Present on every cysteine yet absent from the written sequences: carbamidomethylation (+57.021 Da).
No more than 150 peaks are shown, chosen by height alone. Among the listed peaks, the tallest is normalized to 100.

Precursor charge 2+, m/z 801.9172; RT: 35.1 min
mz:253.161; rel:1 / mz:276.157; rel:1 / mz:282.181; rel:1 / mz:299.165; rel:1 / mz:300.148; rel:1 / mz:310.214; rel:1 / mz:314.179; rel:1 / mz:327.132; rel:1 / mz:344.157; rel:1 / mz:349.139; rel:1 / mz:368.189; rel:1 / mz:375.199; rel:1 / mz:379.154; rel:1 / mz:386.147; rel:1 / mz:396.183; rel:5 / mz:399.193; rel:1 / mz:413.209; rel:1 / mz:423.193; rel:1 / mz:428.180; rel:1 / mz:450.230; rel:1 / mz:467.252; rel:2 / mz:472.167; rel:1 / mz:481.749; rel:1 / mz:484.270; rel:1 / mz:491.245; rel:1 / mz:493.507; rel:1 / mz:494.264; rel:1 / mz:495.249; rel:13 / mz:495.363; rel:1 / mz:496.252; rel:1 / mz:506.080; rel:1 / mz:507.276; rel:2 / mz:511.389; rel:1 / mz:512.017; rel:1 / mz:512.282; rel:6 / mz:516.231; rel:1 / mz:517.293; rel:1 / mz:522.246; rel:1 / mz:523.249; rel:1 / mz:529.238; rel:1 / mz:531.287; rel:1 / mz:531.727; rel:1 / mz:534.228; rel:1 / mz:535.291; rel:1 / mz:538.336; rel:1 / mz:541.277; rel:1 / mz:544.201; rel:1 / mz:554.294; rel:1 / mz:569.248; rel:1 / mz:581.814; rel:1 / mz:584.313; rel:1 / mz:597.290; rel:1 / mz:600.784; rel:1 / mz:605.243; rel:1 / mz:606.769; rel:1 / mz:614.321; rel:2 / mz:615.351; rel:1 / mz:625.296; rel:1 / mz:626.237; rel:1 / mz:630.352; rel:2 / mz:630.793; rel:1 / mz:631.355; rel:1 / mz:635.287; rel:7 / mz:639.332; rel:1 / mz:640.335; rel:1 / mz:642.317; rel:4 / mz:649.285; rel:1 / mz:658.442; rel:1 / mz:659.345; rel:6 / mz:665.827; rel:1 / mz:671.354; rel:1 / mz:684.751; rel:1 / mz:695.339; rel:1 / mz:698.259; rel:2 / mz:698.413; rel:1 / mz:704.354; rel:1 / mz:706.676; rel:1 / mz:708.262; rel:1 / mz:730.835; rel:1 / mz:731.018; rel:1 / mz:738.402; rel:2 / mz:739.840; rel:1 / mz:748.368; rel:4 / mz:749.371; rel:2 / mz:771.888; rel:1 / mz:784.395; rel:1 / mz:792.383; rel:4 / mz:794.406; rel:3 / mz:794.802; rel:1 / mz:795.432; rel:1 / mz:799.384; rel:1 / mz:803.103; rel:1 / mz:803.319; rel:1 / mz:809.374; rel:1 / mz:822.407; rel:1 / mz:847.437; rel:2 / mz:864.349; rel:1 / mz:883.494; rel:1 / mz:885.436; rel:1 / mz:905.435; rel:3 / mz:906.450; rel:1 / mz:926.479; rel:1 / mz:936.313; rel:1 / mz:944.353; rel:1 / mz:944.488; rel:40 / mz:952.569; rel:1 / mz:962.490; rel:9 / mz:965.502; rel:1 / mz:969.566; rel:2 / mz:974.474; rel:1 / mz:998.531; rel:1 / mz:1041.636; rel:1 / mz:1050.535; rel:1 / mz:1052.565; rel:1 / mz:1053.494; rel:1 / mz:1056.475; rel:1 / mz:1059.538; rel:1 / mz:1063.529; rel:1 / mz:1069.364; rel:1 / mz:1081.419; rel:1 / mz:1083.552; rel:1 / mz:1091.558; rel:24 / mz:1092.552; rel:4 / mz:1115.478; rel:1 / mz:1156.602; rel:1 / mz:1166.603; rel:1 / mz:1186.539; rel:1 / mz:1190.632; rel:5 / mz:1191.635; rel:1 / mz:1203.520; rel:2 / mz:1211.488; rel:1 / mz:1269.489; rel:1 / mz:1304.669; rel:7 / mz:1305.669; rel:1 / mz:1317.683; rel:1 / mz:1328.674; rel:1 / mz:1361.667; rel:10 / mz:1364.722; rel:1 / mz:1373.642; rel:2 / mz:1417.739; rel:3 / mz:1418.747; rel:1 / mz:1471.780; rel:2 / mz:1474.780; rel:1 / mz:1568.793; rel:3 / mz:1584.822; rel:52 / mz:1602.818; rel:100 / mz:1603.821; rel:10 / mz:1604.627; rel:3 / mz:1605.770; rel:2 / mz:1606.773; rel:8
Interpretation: QGINVFPVLTEEEK
Confidence: 0.99
Other candidates: none
Modifications: none
Chemical formula: C72H115N17O24
Monoisotopic mass: 1601.8301 Da
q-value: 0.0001
Source protein: Sidoreflexin (PDIGIT_LOCUS9453, A0A9W4UI08)
Protein positions: 208-221
Stretches of unproven order: T10-E12, E13-K14
Annotation:
276.157: y2
635.287: y5
748.368: y6
847.437: y7
944.488: y8
1091.558: y9
1190.632: y10
1304.669: y11
1417.739: y12
1474.780: y13
299.165: b3
413.209: b4
512.282: b5
659.345: b6
516.231: y4-18
926.479: y8-18
396.183: b4-17
494.264: b5-18
495.249: b5-17
642.317: b6-17
1052.565: b10-17
631.355: a6
310.214: int PVL
496.252: b5-17 M+1
749.371: y6 M+1
1092.552: y9 M+1
1191.635: y10 M+1
1305.669: y11 M+1
1418.747: y12 M+1

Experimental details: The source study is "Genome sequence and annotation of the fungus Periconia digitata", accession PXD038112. Sample: Periconia digitata. Recorded for this sample: strain: Y3 (CNCM I-4278); material: mycelium. Peptides were generated by digestion with trypsin. Instrument: timsTOF Pro.